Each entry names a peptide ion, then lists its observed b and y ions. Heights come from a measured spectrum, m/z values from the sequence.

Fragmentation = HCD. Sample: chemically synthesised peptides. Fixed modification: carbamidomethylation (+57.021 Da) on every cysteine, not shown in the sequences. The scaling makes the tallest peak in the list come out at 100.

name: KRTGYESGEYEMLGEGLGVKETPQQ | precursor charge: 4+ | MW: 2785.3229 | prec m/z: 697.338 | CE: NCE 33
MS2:
147.08   100% (y1+)
275.14   3% (y2+)
285.20   1% (b2+)
372.19   27% (y3+)
411.71   1% (b7++)
440.22   2% (b8++)
473.24   4% (y4+)
504.74   12% (b9++)
586.27   11% (b10++)
606.34   2% (b5+)
650.79   50% (b11++)
716.31   47% (b12++)
730.37   8% (y6+)
735.38   6% (b6+)
772.04   3% (b21+++)
772.86   25% (b13++)
801.37   14% (b14++)
822.41   4% (b7+)
829.44   4% (y7+)
865.89   5% (b15++)
879.43   3% (b8+)
886.46   13% (y8+)
894.40   18% (b16++)
950.94   4% (b17++)
979.45   4% (b18++)
1008.47   8% (b9+)
1028.99   6% (b19++)
1157.55   2% (b21++)
1300.58   3% (b11+)

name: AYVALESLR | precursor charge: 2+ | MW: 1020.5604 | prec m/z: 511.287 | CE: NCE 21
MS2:
175.12   3% (y1+)
235.11   98% (b2+)
288.20   3% (y2+)
309.18   3% (y5++)
334.18   47% (b3+)
375.24   13% (y3+)
394.24   32% (y7++)
405.21   20% (b4+)
475.77   6% (y8++)
504.28   35% (y4+)
518.30   8% (b5+)
617.36   46% (y5+)
647.34   3% (b6+)
688.40   100% (y6+)
787.47   69% (y7+)

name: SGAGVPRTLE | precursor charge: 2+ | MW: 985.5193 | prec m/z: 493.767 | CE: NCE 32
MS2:
145.06   17% (b2+)
148.06   10% (y1+)
216.10   8% (b3+)
261.14   2% (y2+)
273.12   18% (b4+)
308.18   3% (y5++)
372.19   5% (b5+)
615.35   100% (y5+)
714.41   5% (y6+)
771.44   31% (y7+)
842.47   8% (y8+)
899.49   1% (y9+)

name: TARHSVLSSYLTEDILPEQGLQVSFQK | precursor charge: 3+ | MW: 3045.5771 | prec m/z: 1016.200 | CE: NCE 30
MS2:
147.11   5% (y1+)
275.17   4% (y2+)
422.24   9% (y3+)
470.25   9% (b9++)
509.27   24% (y4+)
551.79   16% (b10++)
553.28   3% (b5+)
608.34   28% (y5+)
630.83   28% (y11++)
652.35   17% (b6+)
658.85   5% (b12++)
687.37   4% (y12++)
723.37   10% (b13++)
736.40   11% (y6+)
765.44   14% (b7+)
780.89   100% (b14++)
837.43   19% (b15++)
852.47   9% (b8+)
893.97   10% (b16++)
906.50   18% (y8+)
939.50   8% (b9+)
1034.56   9% (y9+)
1102.56   16% (b10+)
1215.65   10% (b11+)
1260.66   75% (y11+)
1373.74   13% (y12+)
1560.77   11% (b14+)
1786.93   4% (b16+)

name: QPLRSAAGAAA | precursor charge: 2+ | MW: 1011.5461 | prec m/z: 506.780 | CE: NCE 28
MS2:
161.09   100% (y2+)
232.13   9% (y3+)
289.15   7% (y4+)
426.74   13% (b9++)
462.26   15% (b10++)
653.37   5% (b6+)
674.36   6% (y8+)
724.41   6% (b7+)
781.43   5% (b8+)
787.44   10% (y9+)
852.47   29% (b9+)
923.51   6% (b10+)

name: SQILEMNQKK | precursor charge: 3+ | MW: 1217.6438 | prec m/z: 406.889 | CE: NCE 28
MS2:
147.11   18% (y1+)
216.10   92% (b2+)
259.16   3% (y4++)
275.21   11% (y2+)
324.68   16% (y5++)
329.18   12% (b3+)
389.20   23% (y6++)
403.27   7% (y3+)
442.27   2% (b4+)
445.74   89% (y7++)
502.28   66% (y8++)
517.31   30% (y4+)
566.31   3% (y9++)
571.31   2% (b5+)
648.35   60% (y5+)
777.39   100% (y6+)
890.48   34% (y7+)

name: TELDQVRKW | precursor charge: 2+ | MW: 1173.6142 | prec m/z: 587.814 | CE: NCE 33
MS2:
205.10   7% (y1+)
231.10   100% (b2+)
333.19   7% (y2+)
344.18   6% (b3+)
358.71   6% (y5++)
416.23   9% (y6++)
459.21   7% (b4+)
472.77   50% (y7++)
485.77   2% (b8++)
489.29   19% (y3+)
537.29   15% (y8++)
587.27   3% (b5+)
686.34   1% (b6+)
716.42   39% (y5+)
831.45   69% (y6+)
842.44   6% (b7+)
944.53   76% (y7+)
970.53   6% (b8+)
1073.57   4% (y8+)

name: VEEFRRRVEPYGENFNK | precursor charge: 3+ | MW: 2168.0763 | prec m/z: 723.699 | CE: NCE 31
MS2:
147.11   45% (y1+)
229.12   5% (b2+)
261.16   50% (y2+)
408.22   14% (y3+)
487.27   9% (b7++)
522.27   14% (y4+)
536.80   5% (b8++)
601.33   68% (b9++)
661.33   5% (b5+)
708.33   5% (y6+)
731.38   5% (b11++)
754.88   5% (y12++)
759.89   14% (b12++)
817.43   5% (b6+)
824.42   36% (b13++)
832.93   9% (y13++)
881.44   100% (b14++)
954.97   55% (b15++)
968.45   23% (y8+)
1011.99   64% (b16++)